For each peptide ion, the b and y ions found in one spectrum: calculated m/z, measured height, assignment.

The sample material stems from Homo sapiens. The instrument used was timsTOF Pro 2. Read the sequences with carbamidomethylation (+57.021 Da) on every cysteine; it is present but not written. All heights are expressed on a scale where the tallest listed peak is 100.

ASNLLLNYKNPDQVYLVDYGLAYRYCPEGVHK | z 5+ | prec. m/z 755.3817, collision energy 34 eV
273.119	29	b3
284.172	18	y2
383.240	13	y3
386.203	30	b4
440.262	21	y4
499.287	19	b5
569.304	27	y5
612.372	20	b6
654.811	26	y10++
666.357	30	y6
672.351	16	b12++
690.330	57	y11++
726.414	21	b7
736.381	29	b13++
746.872	35	y12++
775.383	81	y13++
785.915	33	b14++
856.914	34	y14++
867.446	49	b15++
889.478	14	b8
914.428	100	y15++
923.989	29	b16++
963.962	22	y16++
973.523	33	b17++
989.451	21	y8
1017.573	7	b9
1020.504	22	y17++
1031.036	20	b18++
1102.036	26	y18++
1233.139	27	b22++
1343.695	2	b12
1379.652	10	y11
1471.754	23	b13

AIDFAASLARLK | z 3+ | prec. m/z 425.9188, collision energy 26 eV
415.266	77	y8++
416.298	82	y3
487.335	59	y4
488.801	45	y9++
546.314	100	y10++
600.419	42	y5
687.451	76	y6
758.488	90	y7
829.525	71	y8

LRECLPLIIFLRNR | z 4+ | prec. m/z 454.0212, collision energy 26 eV
353.211	59	y5++
399.235	34	b3
409.753	80	y6++
466.295	48	y7++
522.837	75	y8++
559.266	42	b4
571.364	100	y9++
672.350	47	b5
705.415	66	y5
818.500	55	y6
882.487	34	b7